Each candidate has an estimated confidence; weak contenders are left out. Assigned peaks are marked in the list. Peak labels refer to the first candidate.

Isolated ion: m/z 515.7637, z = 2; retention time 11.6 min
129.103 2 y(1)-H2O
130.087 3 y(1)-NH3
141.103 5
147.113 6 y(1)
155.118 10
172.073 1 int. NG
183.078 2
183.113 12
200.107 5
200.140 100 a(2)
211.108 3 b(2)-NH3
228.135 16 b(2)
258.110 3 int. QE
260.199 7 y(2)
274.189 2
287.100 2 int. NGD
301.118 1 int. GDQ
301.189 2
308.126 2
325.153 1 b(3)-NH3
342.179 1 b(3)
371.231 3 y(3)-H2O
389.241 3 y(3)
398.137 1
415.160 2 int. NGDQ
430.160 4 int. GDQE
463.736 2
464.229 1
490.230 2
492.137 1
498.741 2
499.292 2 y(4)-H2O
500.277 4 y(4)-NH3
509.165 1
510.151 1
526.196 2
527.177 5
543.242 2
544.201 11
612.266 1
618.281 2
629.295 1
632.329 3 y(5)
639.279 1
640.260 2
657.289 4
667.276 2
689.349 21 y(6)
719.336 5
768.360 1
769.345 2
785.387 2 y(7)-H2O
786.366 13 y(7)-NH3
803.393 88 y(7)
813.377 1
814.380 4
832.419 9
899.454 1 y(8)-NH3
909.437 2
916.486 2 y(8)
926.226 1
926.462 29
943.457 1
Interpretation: NINGDQEIK - secure, 99%
Share of listed intensity explained: 68% | Cleavages seen: 7 of 8 | Neutral mass: 1029.513 Da

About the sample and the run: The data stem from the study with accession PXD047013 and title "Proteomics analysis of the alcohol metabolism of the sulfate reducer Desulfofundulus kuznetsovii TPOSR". Sample from Desulfofundulus sp. TPOSR. Sample conditions: strain: TPOSR (DSM 110707); genome: GCF_011393055.1; material: cells; treatment: lactate (20 mM) as electron donor; time: mid-exponential phase. Peptides were produced with trypsin as the protease. Instrument: Orbitrap Exploris 480, HCD.